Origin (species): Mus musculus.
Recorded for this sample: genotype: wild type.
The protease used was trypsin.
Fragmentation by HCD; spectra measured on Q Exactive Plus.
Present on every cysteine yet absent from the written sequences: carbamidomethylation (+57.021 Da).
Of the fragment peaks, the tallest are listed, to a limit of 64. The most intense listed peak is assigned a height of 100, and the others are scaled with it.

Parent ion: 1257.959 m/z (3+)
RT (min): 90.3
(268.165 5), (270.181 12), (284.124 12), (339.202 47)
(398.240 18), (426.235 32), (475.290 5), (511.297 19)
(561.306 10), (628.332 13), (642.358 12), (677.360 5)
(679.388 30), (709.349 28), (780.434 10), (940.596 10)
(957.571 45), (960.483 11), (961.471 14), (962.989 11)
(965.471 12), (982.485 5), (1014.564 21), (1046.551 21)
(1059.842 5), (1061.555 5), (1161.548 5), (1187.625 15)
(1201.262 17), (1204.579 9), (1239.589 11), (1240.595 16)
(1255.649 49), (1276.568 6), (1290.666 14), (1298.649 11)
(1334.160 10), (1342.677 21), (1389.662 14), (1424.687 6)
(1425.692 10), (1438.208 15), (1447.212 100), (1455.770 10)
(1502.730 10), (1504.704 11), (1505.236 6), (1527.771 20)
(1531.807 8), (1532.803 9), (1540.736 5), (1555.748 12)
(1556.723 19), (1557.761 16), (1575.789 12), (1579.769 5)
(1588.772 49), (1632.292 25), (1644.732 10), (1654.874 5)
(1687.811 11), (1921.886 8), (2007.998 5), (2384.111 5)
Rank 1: AVPIQSPADPEASGTTELSHEQALSPGSPHTPAPPAAR - high
Mods: none
Intensity explained: 54%
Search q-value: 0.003
Protein match: Serine beta-lactamase-like protein LACTB, mitochondrial (Lactb, Q9EP89)
Residues: 63-100
Precursor neutral mass: 3770.855 Da
Termini: one end was not made by the enzyme
Residues whose order the peaks leave open: A1-V2, I4-Q5, P7-A8, P10-E11, S13-L18, S19-E21, Q22-A23, P26-S28, P29-H30, P32-A33, P34-R38
Marked peaks:
* 268.17 = b(3)
* 284.12 = internal PAD
* 339.20 = internal PIQ
* 426.24 = internal PIQS
* 511.30 = y(5)
* 628.33 = y(13)++
* 679.39 = y(7)
* 780.43 = y(8)
* 1014.56 = y(10)
* 1201.26 = y(36)+++
* 1255.65 = y(13)
* 1298.65 = y(26)++
* 1334.16 = y(27)++
* 1342.68 = y(14)
* 1389.66 = y(28)-H2O++
* 1438.21 = y(29)-H2O++
* 1447.21 = y(29)++
* 1455.77 = y(15)
* 1504.70 = y(30)++
* 1579.77 = y(32)-H2O++
* 1588.77 = y(32)++
* 1632.29 = y(33)++
* 1654.87 = y(17)
* 1687.81 = y(34)-NH3++
* 2008.00 = y(20)